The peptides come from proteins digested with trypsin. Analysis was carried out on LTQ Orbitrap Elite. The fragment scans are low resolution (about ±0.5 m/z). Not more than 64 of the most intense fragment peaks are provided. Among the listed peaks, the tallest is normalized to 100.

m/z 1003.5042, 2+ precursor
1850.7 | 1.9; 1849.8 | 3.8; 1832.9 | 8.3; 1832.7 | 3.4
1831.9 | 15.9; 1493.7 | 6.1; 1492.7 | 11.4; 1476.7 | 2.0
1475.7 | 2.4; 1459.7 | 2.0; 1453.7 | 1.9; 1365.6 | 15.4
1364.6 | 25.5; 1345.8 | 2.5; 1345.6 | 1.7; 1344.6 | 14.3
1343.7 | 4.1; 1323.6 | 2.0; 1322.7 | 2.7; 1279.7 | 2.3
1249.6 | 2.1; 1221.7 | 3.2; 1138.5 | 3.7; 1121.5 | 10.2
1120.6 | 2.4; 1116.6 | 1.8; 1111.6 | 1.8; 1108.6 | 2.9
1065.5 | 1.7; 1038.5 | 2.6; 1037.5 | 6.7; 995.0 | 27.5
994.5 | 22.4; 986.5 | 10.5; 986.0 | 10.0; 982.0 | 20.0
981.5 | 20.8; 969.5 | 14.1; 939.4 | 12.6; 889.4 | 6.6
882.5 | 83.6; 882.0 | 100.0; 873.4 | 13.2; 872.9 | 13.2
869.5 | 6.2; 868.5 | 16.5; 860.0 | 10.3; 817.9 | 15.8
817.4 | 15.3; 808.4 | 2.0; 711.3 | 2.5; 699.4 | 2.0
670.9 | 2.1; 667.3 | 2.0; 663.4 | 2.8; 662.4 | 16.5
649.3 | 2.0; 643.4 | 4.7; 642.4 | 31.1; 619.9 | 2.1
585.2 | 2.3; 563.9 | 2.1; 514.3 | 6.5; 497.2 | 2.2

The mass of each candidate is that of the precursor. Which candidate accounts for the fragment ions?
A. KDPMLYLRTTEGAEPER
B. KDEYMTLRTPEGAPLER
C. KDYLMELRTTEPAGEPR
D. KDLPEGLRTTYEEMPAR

B.

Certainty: high
Matched peaks:
882.0,y15(2+)
642.4,y6
1364.6,b11
994.5,precursor-H2O(2+)
868.5,y8
1831.9,b16
817.9,y14(2+)
1365.6,b11 isotope
969.5,y9
872.9,y15-H2O(2+)
939.4,y16(2+)
1492.7,b13
1121.5,b9-NH3
1037.5,b8
514.3,y4
869.5,y8 isotope
1493.7,b13 isotope
643.4,y6 isotope
1138.5,b9
1221.7,y11-NH3
1108.6,y10-NH3
1322.7,y12-NH3
1038.5,b8 isotope
711.3,b12(2+)
1475.7,b13-NH3
1120.6,b9-H2O
585.2,y5
497.2,y4-NH3
670.9,y12(2+)
619.9,y11(2+)
667.3,b5
649.3,b5-H2O
1476.7,b13-NH3 isotope
1323.6,y12-NH3 isotope
1453.7,y13-NH3